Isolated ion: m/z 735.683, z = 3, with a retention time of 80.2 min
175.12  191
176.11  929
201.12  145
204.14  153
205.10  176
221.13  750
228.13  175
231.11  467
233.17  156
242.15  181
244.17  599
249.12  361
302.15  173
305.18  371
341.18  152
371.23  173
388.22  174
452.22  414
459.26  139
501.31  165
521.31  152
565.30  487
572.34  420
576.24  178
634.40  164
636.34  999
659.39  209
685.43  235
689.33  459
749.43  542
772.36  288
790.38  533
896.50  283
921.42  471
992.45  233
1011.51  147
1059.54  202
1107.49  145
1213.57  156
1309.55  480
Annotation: 204.14 is y(2) +GK; 305.18 is y(3) +T; 452.22 is y(4) +M[+15.9949]; 565.30 is y(5) +L; 636.34 is y(6) +A; 749.43 is y(7) +L; 896.50 is y(8) +F; 1011.51 is y(9) +D; 1213.57 is y(11) +DS; 576.24 is b(5); 689.33 is b(6) +I; 790.38 is b(7) +T; 921.42 is b(8) +M; 992.45 is b(9) +A; 1107.49 is b(10) +D; 1309.55 is b(12) +SD; 388.22 is y(4)-CH4SO; 572.34 is y(6)-CH4SO; 685.43 is y(7)-CH4SO; 772.36 is b(7)-H2O
Assignment: KADC[+57.0215]TITMADSDFLALM[+15.9949]TGK
Est. probability: 99%
Other contenders: none found
Monoisotopic mass: 2204.0163 Da; Source protein: Sterol carrier protein 2 (SCP2, P22307); Protein's organism: Homo sapiens; Residues the ladder does not order: K1-T5, G19-K20

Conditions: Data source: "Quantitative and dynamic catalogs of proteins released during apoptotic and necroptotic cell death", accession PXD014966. Sample species: Homo sapiens. The sample: time: 3 h; method: label-free. Digestion of the proteins employed trypsin. Fragment ions were generated by HCD.